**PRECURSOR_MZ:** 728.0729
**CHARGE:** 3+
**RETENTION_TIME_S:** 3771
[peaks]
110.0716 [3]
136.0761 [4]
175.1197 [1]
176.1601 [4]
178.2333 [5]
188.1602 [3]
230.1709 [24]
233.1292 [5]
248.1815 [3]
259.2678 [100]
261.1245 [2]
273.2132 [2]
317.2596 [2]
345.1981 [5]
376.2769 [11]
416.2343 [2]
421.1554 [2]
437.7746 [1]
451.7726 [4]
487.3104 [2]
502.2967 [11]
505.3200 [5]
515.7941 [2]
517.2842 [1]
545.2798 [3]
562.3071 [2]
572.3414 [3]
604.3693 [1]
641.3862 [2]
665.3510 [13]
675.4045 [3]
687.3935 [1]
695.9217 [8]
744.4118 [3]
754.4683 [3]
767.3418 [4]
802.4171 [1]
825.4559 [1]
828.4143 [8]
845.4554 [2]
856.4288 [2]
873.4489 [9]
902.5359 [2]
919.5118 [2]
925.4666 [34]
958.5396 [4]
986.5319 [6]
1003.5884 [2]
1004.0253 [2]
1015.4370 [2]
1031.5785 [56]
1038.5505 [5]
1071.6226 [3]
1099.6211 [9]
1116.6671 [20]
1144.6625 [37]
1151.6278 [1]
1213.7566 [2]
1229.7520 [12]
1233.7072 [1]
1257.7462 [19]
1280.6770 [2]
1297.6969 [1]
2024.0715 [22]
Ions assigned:
ion	m/z
b5	1031.5785
b6	1144.6625
y5	925.4666
whole tag	230.1709
a6	1116.6671
b7	1257.7462
y3	665.3510
a7	1229.7520
y1	376.2769
y4	828.4143
b1	345.1981
y2	505.3200
int. PY-28	233.1292
y6	1038.5505
imm(Y)	136.0761
b4^2+	451.7726
b3	545.2798
b4	902.5359
int. PY	261.1245
y11^2+	919.5118
a5	1003.5884
y8	1280.6770
int. PYC[Carbamidomethyl]	421.1554
b2	416.2343
y2-18	487.3104
y7	1151.6278
int. AEK[TMT6plex]E	687.3935
a3	517.2842
Peptide call: [TMT6plex]-DAEK[TMT6plex]ELLPYC[Carbamidomethyl]EK[TMT6plex]
Match probability: 99%
PTMs: a TMT 6/10/11-plex tag on the N-terminus, a TMT 6/10/11-plex tag on K4, carbamidomethylation on C10 and a TMT 6/10/11-plex tag on K12; Protein's organism: Bacillus subtilis; Precursor neutral mass: 2181.197 Da

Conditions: Material from Bacillus subtilis PY79 was analysed. Sample conditions: strain: PY79; material: mature spores; extract: high pH reversed-phase peptide fraction; fraction: 3. Enzyme: trypsin. Instrument: Orbitrap Fusion.